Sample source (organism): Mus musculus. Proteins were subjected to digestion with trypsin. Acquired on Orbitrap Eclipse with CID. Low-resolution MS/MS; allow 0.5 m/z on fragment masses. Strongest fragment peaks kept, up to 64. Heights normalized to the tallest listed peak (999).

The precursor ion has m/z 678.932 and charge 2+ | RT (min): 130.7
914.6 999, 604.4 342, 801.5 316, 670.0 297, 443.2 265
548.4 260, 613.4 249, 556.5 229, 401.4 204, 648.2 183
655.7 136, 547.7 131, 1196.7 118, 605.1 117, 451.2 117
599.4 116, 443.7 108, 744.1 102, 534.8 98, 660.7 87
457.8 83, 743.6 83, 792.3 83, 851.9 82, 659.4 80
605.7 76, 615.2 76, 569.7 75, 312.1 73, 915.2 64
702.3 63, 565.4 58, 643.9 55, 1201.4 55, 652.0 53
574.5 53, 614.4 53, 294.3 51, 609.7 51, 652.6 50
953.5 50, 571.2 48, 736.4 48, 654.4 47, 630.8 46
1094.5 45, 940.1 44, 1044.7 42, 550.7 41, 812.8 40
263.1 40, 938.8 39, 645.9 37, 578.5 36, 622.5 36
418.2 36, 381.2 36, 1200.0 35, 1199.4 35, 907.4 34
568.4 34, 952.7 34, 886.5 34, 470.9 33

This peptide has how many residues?
The peptide is 9 residues long.

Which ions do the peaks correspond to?
401.4 is b4²⁺; 418.2 is b1; 443.2 is y4; 457.8 is b5²⁺; 556.5 is y5; 565.4 is b2; 604.4 is b8-H2O²⁺; 613.4 is b8²⁺; 655.7 is y6; 670.0 is precursor-H2O²⁺; 702.3 is b3; 792.3 is y7; 801.5 is b4; 914.6 is b5

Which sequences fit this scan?
  [+304.2071]-LFHVLPTLL, very strong, 99%

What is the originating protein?
Retinal-specific phospholipid-transporting ATPase ABCA4 (Abca4, O35600), residues 253 to 261.

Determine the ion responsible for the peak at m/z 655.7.
m/z 655.7 = y6; the last 6 residues (VLPTLL), charge 1+.

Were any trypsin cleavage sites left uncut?
Missed sites: 0.

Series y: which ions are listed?
y4, y5, y6 and y7.